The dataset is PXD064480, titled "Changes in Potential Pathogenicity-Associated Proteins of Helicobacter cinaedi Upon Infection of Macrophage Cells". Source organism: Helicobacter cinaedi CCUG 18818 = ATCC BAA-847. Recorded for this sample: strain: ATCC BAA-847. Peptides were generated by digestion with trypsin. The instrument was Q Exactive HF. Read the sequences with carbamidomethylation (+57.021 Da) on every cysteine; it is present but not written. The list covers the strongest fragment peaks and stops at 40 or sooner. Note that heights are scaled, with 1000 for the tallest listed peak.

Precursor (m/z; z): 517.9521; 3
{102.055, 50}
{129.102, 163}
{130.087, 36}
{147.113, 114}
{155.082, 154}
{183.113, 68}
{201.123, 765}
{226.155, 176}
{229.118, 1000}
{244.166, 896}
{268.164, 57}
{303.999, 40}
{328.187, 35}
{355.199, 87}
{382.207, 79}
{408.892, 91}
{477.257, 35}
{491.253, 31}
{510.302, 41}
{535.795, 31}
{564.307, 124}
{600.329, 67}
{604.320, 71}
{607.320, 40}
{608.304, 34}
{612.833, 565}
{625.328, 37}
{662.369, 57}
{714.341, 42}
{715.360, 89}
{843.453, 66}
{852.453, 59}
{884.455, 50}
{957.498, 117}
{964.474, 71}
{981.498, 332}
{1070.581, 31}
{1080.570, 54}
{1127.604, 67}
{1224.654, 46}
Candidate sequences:
1) VEVPGLNKDNLEPK: 0.99
Mods: none
Formula: C68H114N18O23
Mass error: +2.6 ppm
Explained intensity: 86%
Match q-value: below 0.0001
Residues the ladder does not order: V1-E2, N10-E12
Assigned peaks:
immonium E 102.055
y1-H2O 129.102
y1-NH3 130.087
y1 147.113
internal PG 155.082
a2 201.123
y2-H2O 226.155
b2 229.118
y2 244.166
internal PGL 268.164
b3 328.187
y3-H2O 355.199
internal PGLN 382.207
y11^3+ 408.892
internal PGLNK 510.302
y9^2+ 535.795
y10^2+ 564.307
y5 600.329
y11-NH3^2+ 604.320
y11^2+ 612.833
internal PGLNKD 625.328
y12^2+ 662.369
y6 715.360
y7 843.453
y8 957.498
y9 1070.581
y10 1127.604
y11 1224.654